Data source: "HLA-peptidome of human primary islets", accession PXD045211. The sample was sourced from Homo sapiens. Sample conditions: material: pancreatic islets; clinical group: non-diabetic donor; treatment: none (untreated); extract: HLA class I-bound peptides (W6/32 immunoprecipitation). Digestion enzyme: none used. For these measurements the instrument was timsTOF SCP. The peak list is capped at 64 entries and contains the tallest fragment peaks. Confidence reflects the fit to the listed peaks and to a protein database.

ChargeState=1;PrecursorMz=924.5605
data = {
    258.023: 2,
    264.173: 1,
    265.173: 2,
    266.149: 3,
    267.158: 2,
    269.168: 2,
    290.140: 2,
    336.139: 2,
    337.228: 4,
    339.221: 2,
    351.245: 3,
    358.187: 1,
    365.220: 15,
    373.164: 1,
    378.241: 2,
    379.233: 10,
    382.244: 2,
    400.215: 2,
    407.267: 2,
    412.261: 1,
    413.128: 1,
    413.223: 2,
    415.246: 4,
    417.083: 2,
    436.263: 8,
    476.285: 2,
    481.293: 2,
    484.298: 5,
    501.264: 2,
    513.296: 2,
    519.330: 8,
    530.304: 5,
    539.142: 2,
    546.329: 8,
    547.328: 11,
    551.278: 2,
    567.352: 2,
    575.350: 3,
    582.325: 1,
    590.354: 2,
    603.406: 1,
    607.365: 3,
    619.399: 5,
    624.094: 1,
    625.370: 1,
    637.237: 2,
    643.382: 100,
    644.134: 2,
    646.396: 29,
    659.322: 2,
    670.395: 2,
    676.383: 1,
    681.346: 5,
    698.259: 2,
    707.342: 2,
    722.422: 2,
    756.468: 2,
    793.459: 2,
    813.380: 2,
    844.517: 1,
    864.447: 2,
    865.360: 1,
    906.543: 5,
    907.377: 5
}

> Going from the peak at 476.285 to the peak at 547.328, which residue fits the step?
The gap equals 71.043 and corresponds to alanine (A), which has a residue mass of 71.037.

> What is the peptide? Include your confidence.
APLPPAVFL, probability 99%

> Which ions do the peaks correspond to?
378.241 is y3, 546.329 is y5, 643.382 is y6, 756.468 is y7, 379.233 is b4, 476.285 is b5, 547.328 is b6, 646.396 is b7, 793.459 is b8, 351.245 is a4, 519.330 is a6, 906.543 is precursor-H2O, 266.149 is int. PPA, 365.220 is int. PPAV, 575.350 is int. PLPPAV

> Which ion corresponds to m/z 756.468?
What appears at m/z 756.468 is y7, namely the last 7 residues (LPPAVFL), charge 1+.

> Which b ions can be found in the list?
b4, b5, b6, b7 and b8.

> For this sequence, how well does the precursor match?
We calculate m/z 924.5553, so the error is +5.6 ppm.

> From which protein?
Farnesyl pyrophosphate synthase (FDPS, P14324), residues 400 to 408.